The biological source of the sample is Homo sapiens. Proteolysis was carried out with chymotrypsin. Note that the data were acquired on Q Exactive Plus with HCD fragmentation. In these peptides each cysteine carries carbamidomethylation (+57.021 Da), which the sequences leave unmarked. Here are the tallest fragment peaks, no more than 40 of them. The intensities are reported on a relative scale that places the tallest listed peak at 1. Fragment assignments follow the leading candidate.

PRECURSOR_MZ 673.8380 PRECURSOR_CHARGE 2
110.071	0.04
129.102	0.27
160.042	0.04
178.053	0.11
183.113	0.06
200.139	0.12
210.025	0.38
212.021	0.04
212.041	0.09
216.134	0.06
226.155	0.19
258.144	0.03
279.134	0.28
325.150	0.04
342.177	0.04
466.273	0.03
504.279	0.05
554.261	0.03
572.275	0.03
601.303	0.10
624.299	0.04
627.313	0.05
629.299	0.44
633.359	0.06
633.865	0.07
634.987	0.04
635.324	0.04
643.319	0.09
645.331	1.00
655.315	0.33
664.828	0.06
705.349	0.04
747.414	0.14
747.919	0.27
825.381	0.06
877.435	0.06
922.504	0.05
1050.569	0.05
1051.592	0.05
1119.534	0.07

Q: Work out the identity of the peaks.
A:
mz,ion
279.134,y2
200.139,a2
601.303,y5-NH3
1119.534,y10
664.828,precursor-H2O^2+
877.435,y8
825.381,b8-H2O
504.279,y4
624.299,b6-H2O
705.349,y6
342.177,b3
325.150,b3-NH3
554.261,b5-NH3

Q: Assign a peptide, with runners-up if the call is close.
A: {"QVNQTASNPKPY": "secure"}

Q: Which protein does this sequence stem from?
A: DmX-like protein 2 (DMXL2, Q8TDJ6), residues 2834 to 2845.